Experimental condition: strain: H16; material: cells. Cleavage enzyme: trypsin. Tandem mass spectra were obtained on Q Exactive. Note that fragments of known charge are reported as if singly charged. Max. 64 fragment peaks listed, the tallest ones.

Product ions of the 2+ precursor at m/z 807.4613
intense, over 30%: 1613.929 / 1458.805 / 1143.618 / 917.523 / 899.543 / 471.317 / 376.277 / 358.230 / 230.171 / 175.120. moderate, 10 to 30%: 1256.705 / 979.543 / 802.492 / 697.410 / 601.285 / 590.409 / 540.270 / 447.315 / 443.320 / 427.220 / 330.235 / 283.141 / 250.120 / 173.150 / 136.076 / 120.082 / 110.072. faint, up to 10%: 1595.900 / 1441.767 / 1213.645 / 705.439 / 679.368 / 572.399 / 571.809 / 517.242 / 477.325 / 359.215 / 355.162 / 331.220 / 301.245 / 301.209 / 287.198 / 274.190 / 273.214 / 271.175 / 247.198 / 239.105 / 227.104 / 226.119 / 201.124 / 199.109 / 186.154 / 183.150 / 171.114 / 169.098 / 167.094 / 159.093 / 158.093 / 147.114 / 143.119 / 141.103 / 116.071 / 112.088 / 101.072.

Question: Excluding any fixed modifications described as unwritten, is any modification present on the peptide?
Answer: Yes. Modification entry: a TMT 6/10/11-plex tag on the N-terminus.

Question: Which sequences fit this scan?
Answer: (+229.16)-QLPEPANYALLR (secure)

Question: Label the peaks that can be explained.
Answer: [(101.072, "Imm-Q"), (112.088, "Imm-R-NH3"), (136.076, "Imm-Y"), (158.093, "y1-NH3+"), (175.120, "y1+"), (230.171, "tag ion"), (271.175, "y2-NH3+"), (283.141, "int. PAN"), (330.235, "a1+"), (358.230, "b1+"), (443.320, "a2+"), (471.317, "b2+"), (517.242, "int. PANYA"), (697.410, "b4+"), (917.523, "y8+"), (979.543, "b7+"), (1143.618, "y10+"), (1213.645, "b9+"), (1256.705, "y11+"), (1613.929, "precursor+")]